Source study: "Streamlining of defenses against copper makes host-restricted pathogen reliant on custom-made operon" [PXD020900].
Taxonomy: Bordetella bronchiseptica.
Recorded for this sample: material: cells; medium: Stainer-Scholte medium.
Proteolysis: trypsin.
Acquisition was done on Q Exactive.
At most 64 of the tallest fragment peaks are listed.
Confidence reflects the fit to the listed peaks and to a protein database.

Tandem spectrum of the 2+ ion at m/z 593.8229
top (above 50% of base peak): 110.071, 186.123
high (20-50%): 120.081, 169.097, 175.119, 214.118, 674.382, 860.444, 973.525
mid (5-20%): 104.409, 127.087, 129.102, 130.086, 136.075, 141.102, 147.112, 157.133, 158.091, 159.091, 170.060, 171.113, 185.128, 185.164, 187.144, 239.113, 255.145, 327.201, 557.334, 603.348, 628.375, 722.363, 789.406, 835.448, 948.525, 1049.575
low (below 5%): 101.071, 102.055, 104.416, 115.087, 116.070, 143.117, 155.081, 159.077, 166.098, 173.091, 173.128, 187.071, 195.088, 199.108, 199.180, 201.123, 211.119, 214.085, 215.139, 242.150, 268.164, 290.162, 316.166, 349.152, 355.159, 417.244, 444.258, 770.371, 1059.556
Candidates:
- NVLADASVIER, 99%
PTMs: none; Calculated monoisotopic mass: 1185.6354 Da; Precursor mass error: -3.5 ppm; Matched intensity: 45%; Backbone bonds with an ion: 7 of 10; From protein: TonB-dependent vitamin B12 receptor (L490_4280, A0ABR4RIZ5); Location: 34-44; Taxon: Bordetella bronchiseptica; Precursor neutral mass: 1185.631 Da; Order not fixed by the main ion series: N1-V2, S7-V8, I9-E10
Peak annotations:
186.123 a2
214.118 b2
973.525 y9
175.119 y1
860.444 y8
674.382 y6
789.406 y7
157.133 int. LA-CO
327.201 b3
603.348 y5
185.128 int. LA
158.091 y1-NH3
102.055 immonium E
417.244 y3
187.071 int. AD
159.077 int. AS